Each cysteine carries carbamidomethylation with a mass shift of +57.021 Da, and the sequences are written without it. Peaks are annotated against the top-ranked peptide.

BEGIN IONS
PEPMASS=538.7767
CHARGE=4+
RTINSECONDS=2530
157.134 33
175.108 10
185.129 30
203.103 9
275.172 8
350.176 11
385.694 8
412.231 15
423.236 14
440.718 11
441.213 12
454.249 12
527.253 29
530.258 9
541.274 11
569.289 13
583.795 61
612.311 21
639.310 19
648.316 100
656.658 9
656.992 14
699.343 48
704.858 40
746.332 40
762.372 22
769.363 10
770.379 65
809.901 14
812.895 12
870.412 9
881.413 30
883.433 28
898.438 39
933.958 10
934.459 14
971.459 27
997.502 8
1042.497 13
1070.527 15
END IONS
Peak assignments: a2+ (157.134), internal TT-CO (175.108), b2+ (185.129), internal TT (203.103), y2+ (275.172), y6++ (350.176), y7++ (385.694), y3+ (412.231), y8-H2O++ (440.718), y8-NH3++ (441.213), y4+ (541.274), b11-H2O++ (569.289), y5+ (612.311), y18+++ (656.658), y18+++ isotope (656.992), y6+ (699.343), b15-NH3++ (762.372), y7+ (770.379), y15++ (809.901), y8-NH3+ (881.413), y16++ (883.433), y8+ (898.438), y17++ (933.958), y17++ isotope (934.459), y9+ (997.502)
Call: IATTFGEHLNAVQASAEHQK, firm
Molecular formula: C93H146N28O31; Matched intensity: 55%; Bond coverage: 12 of 19; Species: Cricetulus griseus; Measured neutral mass: 2151.078 Da

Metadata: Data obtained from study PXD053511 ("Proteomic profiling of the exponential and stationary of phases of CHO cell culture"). Organism of origin: Cricetulus griseus. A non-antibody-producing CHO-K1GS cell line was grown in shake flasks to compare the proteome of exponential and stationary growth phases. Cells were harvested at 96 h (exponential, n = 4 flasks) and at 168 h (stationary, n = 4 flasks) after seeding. Conditions of this sample: strain: CHO-K1GS (non-antibody producing); material: cell pellet; medium: CD FortiCHO with 4 mM L-glutamine; treatment: cycloheximide before harvest; dose: 100 µg/ml for 5 min; time: 96 h (exponential phase). The proteins had been digested by trypsin. Run on Orbitrap Eclipse, fragmented with HCD.